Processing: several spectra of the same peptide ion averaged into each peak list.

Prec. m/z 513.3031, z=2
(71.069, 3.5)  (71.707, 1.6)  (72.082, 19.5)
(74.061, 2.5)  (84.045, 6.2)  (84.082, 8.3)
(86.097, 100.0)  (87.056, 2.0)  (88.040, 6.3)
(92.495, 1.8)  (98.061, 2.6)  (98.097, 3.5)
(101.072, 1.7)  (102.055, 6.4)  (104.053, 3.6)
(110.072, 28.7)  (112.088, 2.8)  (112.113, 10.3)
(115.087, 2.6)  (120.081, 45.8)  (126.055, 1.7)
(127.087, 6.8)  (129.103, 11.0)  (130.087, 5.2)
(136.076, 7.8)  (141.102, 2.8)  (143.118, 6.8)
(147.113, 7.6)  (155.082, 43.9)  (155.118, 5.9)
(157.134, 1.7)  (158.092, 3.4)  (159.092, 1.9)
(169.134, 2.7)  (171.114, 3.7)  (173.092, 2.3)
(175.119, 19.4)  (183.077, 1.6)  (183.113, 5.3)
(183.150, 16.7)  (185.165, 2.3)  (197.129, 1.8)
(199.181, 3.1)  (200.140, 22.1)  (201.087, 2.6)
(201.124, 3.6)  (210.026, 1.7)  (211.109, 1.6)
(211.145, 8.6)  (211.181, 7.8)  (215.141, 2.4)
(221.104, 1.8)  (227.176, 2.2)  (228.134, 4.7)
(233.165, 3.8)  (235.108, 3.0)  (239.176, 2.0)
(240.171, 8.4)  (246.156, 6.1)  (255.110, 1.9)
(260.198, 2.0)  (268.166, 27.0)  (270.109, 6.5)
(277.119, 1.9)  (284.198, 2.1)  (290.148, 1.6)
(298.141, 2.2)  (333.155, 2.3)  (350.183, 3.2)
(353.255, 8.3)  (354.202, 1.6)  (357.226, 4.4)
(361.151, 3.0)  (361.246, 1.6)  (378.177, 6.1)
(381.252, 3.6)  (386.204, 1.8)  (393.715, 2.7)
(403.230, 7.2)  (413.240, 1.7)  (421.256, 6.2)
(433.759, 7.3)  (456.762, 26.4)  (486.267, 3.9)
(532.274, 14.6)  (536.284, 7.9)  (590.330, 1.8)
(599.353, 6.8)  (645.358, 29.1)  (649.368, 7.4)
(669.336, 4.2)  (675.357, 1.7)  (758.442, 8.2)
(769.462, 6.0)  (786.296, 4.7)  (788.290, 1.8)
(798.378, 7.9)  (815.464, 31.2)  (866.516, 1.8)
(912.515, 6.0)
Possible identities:
  LPGILELS(fo)R 0.99
Modifications: formylation on S8 | Molecular formula: C46H80N12O14 | Calculated monoisotopic mass: 1024.5917 Da | Explained intensity: 43% | Bond coverage: 8 of 8 | Source protein: Succinate dehydrogenase flavoprotein subunit (sdhA, P0AC41) | Location: 327-335 | Taxon: Escherichia coli
Fragment assignments: 84.045 is imm. E-H2O, 86.097 is imm. L/I, 102.055 is imm. E, 112.088 is imm. R-NH3, 158.092 is y1-NH3, 175.119 is y1, 183.150 is a2, 211.145 is b2, 240.171 is a3, 268.166 is b3, 284.198 is int(GIL), 290.148 is y2, 353.255 is a4, 381.252 is b4, 386.204 is y3-NH3, 403.230 is y3, 413.240 is int(GILE), 456.762 is y8^2+, 532.274 is y4, 645.358 is y5, 758.442 is y6, 815.464 is y7, 912.515 is y8

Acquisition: Biological source: Escherichia coli. Fragmented using HCD.